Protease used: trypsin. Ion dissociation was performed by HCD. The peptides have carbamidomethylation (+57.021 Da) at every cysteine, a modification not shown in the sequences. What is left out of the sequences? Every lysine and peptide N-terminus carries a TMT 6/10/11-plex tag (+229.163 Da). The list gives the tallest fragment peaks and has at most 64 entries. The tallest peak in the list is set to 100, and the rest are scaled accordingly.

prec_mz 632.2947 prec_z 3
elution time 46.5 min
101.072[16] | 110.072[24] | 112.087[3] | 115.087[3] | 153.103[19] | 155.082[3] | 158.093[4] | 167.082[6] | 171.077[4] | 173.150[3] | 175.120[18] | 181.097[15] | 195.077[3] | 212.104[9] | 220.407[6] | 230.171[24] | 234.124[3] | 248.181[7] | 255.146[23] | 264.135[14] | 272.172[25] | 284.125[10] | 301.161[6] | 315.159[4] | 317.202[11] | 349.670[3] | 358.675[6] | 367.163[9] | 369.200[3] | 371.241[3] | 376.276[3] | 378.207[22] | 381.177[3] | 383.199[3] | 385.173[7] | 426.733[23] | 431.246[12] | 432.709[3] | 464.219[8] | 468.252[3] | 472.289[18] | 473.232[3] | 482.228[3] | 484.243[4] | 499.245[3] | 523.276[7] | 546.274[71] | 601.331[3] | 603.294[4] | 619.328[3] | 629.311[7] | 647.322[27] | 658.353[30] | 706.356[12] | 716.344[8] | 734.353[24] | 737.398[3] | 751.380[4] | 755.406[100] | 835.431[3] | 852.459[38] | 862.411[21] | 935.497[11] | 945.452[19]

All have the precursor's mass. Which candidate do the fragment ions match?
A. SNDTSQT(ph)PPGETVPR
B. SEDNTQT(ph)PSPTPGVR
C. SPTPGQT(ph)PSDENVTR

Final answer: A, SNDTSQT(ph)PPGETVPR. Matches among the b and y ions: 16 for A, 2 for B and 2 for C.

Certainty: confident, 99%
Ion assignments:
101.072: imm. Q
112.087: imm. R-NH3
155.082: internal PG
158.093: y1-NH3
175.120: y1
230.171: intact tag
255.146: y2-NH3
272.172: y2
284.125: internal PGE
317.202: b1
369.200: y7-H2O^2
371.241: y3
378.207: y7^2
381.177: internal PPGE
385.173: internal PGET
426.733: y8^2
431.246: b2
468.252: y9-H3PO4^2
472.289: y4
482.228: internal PPGET
484.243: internal PGETV
546.274: b3
601.331: y5
619.328: a4
629.311: b4-H2O
647.322: b4
658.353: y6
706.356: a5
716.344: b5-H2O
734.353: b5
737.398: y7-H2O
755.406: y7
835.431: y8-NH3
852.459: y8
862.411: b6
935.497: y9-H3PO4
945.452: b7-H3PO4